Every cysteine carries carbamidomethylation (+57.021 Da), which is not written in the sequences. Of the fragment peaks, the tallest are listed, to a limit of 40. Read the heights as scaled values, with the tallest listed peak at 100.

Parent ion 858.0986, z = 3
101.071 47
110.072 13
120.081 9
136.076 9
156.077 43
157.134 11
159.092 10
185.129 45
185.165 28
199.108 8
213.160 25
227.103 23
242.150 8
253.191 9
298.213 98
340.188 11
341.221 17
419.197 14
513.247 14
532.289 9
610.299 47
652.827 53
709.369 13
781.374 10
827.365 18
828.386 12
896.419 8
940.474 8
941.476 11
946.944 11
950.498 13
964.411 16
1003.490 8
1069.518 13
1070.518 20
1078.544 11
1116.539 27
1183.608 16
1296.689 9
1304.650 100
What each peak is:
- y1 +H, 156.077
- y4 +PPY, 513.247
- y5 +P, 610.299
- y8 +HGC, 964.411
- y15^2, 896.419
- y16^2 +T, 946.944
- y17^2 +L, 1003.490
- y19^2 +PE, 1116.539
- b2 +VL, 213.160
- b3 +Q, 341.221
- a2, 185.165
- int. PEL, 340.188
- imm Q, 101.071
- imm H, 110.072
- imm Y, 136.076
- imm W, 159.092
Assignment: VLQPELTATNIEWIHGCPPPYH
Certainty: 90%
Runners-up: none close
Modifications: only the fixed ones
Formula: C118H174N30O33S
Calculated monoisotopic mass: 2571.2580 Da
Mass error: +6.2 ppm
Cleavages seen: 9 of 21
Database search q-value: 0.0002
Peptide ends: one end was not made by the enzyme
Stretches of unproven order: V1-L2, P4-E5, A8-I14, H15-C17, P19-Y21

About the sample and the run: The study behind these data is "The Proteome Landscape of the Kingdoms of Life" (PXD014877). Conditions of this sample: organism: Gallus gallus; fraction: high-pH fraction 7. Cleaved with trypsin. Recorded with HCD fragmentation (instrument: Q Exactive).